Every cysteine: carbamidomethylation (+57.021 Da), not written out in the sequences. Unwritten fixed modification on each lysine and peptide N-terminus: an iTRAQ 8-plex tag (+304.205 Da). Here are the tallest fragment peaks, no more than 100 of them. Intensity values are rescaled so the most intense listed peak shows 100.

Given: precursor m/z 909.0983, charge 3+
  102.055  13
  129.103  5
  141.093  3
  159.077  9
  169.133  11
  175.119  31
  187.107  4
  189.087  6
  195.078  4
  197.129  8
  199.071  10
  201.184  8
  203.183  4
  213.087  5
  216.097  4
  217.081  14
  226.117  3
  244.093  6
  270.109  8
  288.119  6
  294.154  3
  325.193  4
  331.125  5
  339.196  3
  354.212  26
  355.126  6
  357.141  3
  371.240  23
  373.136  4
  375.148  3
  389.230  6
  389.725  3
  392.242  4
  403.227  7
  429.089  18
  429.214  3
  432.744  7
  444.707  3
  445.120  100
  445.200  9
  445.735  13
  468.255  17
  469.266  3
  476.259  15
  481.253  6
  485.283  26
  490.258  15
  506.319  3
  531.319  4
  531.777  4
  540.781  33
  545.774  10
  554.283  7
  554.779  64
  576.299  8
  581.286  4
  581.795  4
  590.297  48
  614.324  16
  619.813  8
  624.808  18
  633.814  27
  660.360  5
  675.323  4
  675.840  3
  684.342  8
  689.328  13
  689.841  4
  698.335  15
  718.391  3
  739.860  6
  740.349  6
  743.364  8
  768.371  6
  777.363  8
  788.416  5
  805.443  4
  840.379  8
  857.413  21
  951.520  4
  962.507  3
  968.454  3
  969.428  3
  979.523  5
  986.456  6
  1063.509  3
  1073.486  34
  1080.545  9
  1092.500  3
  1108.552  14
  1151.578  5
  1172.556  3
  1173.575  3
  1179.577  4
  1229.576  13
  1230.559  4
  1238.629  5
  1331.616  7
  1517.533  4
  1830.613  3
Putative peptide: SREQSSEASETGVSENEENPVR 99%
PTMs: only the fixed ones; Chemical formula: C101[13C]7H177N34[15N]O47; Mass error: -0.4 ppm; Share of listed intensity explained: 68%; Backbone bonds with an ion: 18 of 21; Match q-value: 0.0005; Protein match: Sister chromatid cohesion protein PDS5 homolog A (Pds5a, A4L9P7); Location: 1181-1202
Peak identities: 102.055 -> immonium E; 159.077 -> AS internal; 169.133 -> PV-CO internal; 175.119 -> y1+; 187.107 -> VS internal; 189.087 -> SE-CO internal; 197.129 -> PV internal; 199.071 -> SE-H2O internal; 216.097 -> QS internal; 217.081 -> SE internal; 244.093 -> EN internal; 270.109 -> SEA-H2O internal; 288.119 -> SEA internal; 331.125 -> SEN internal; 339.196 -> b3++; 354.212 -> y3-NH3+; 355.126 -> ENE-H2O internal; 371.240 -> y3+; 373.136 -> ENE internal; 375.148 -> SSEA internal; 392.242 -> b1+; 403.227 -> b4++; 429.214 -> y7++; 468.255 -> y4-NH3+; 469.266 -> y4-NH3+ iso1; 481.253 -> b6-H2O++; 485.283 -> y4+; 490.258 -> b6++; 531.319 -> b2-NH3+; 545.774 -> b7-H2O++; 554.779 -> b7++; 581.286 -> b8-H2O++; 581.795 -> b8-H2O++ iso1; 590.297 -> b8++; 614.324 -> y5+; 624.808 -> b9-H2O++; 633.814 -> b9++; 660.360 -> b3-NH3+; 689.328 -> b10-H2O++; 689.841 -> b10-H2O++ iso1; 698.335 -> b10++; 739.860 -> b11-H2O++; 740.349 -> b11-NH3++; 743.364 -> y6+; 768.371 -> b12-H2O++; 777.363 -> b12++; 788.416 -> b4-NH3+; 805.443 -> b4+; 840.379 -> y7-NH3+; 857.413 -> y7+; 951.520 -> a6+; 968.454 -> y8-H2O+; 969.428 -> y8-NH3+; 979.523 -> b6+; 986.456 -> y8+; 1073.486 -> y9+; 1080.545 -> a7+; 1108.552 -> b7+; 1151.578 -> a8+; 1172.556 -> y10+; 1173.575 -> y10+ iso1; 1179.577 -> b8+; 1229.576 -> y11+; 1230.559 -> y11+ iso1

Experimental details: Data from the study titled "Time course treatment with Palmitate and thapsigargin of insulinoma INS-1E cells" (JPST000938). The analysed material came from Rattus rattus. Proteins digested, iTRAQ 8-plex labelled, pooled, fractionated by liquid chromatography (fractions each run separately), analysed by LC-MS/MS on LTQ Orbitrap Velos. Conditions of this sample: material: INS-1E insulinoma cells; strain: INS-1E. The digesting enzyme was trypsin. Fragmentation: HCD; instrument: LTQ Orbitrap Velos.